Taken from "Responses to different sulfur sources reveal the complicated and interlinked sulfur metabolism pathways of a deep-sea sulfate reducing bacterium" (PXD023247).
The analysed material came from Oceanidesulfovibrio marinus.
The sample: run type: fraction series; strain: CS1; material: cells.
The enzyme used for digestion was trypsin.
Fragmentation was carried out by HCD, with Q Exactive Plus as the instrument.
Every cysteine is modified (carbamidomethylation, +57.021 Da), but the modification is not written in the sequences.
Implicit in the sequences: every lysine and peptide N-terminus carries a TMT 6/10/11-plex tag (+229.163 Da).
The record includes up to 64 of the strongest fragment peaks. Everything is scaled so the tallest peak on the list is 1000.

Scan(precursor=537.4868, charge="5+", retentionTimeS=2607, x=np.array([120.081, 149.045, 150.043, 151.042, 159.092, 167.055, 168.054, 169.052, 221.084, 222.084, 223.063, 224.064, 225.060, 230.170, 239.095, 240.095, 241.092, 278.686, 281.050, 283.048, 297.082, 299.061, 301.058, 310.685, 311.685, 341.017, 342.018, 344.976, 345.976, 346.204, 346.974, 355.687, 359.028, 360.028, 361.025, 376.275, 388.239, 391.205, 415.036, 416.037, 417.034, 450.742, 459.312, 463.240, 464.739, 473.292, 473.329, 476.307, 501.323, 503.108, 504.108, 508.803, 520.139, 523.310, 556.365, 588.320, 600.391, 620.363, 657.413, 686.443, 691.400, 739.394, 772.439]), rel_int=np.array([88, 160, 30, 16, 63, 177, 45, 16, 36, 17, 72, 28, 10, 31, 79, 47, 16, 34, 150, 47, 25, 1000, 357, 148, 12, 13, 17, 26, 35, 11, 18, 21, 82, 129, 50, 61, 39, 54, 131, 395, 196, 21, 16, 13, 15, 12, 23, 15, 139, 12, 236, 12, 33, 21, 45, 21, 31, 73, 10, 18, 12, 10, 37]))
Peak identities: y1 +K = 376.275 | y2 +M(+15.99) = 523.310 | y3 +P = 620.363 | y3++ = 310.685 | y4 +A = 691.400 | y4++ = 346.204 | b2 +AS = 388.239 | b3 +L = 501.323 | b4 +V = 600.391 | b5 +G = 657.413 | b6 +D = 772.439 | y2-CH4SO = 459.312 | y3-CH4SO = 556.365 | y3-CH4SO++ = 278.686 | a3 = 473.329 | immonium F = 120.081 | immonium W = 159.092 | whole tag = 230.170
Call: ASLVGDFNDWDKDAAPM(+15.99)K
Reliability: firm, 99%
Runners-up: none close
Elemental formula: C111[13C]12H190N25[15N]3O36S; Explained intensity: 18%; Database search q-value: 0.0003; Species: Oceanidesulfovibrio marinus; Measured neutral mass: 2682.398 Da; Order not shown by the fragments: A1-S2, F7-A14